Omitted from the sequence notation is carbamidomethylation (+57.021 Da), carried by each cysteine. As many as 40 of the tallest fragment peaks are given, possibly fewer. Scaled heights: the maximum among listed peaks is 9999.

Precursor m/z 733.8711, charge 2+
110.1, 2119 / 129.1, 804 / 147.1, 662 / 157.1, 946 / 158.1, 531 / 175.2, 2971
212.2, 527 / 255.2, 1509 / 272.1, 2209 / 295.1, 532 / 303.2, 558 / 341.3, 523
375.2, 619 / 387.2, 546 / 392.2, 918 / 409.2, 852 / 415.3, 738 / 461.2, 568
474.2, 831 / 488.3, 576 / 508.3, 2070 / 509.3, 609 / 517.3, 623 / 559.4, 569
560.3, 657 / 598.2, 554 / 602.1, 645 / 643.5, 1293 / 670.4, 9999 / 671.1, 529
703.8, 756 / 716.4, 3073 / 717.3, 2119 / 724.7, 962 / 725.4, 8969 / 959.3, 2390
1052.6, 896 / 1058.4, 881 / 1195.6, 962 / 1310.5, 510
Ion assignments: immonium H 110.1, a1 129.1, y1-18 157.1, y1 175.2, y2-17 255.2, y2 272.1, a3 387.2, y3-17 392.2, y3 409.2, b3 415.3, a4 or y8-18(2+) 474.2, y4 508.3, y4 isotope 509.3, b6 717.3, precursor-18(2+) 724.7, b8 959.3, y9 1052.6, b9 1058.4, b10 1195.6, y11 1310.5
Interpretation: REESQSIEVHPR
P(correct): 99%
Next best: n/a
Elemental formula: C60H99N21O22 | Theoretical neutral mass: 1465.7274 Da | Mass error: +0.2 ppm | Measured neutral mass: 1465.728 Da

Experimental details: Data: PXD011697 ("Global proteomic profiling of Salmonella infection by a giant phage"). Material from Salmonella phage SPN3US was analysed. Protease: trypsin. Data acquired on Orbitrap Fusion Lumos. MS2 resolution: low (0.5 m/z tolerance).